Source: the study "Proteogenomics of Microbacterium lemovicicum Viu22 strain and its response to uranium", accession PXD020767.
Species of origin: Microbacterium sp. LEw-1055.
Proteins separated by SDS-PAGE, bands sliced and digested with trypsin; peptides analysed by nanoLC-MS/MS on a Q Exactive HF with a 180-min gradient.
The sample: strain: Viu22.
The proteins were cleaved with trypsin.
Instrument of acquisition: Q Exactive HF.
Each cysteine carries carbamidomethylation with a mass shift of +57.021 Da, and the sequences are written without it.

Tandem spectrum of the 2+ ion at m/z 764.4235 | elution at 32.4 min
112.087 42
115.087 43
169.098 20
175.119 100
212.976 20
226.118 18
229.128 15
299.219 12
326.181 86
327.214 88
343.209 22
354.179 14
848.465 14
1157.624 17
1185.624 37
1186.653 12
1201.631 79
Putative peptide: IGRPQQLYTGAPAR, probability 90%
Modified residues: none
Elemental formula: C67H110N22O19
Theoretical neutral mass: 1526.8318 Da
Backbone bonds with an ion: 4 of 13
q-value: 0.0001
Neutral mass: 1526.832 Da
Order not shown by the fragments: I1-R3, P4-Q6, L7-A11, P12-A13
Marked peaks:
ion	m/z
y1	175.12
y3	343.21
y8	848.47
y11	1201.63
b3	327.21
y2-NH3	229.13
y3-NH3	326.18
a3	299.22
internal AP	169.10
internal PQ	226.12
internal PQQ	354.18
R-NH3 immonium	112.09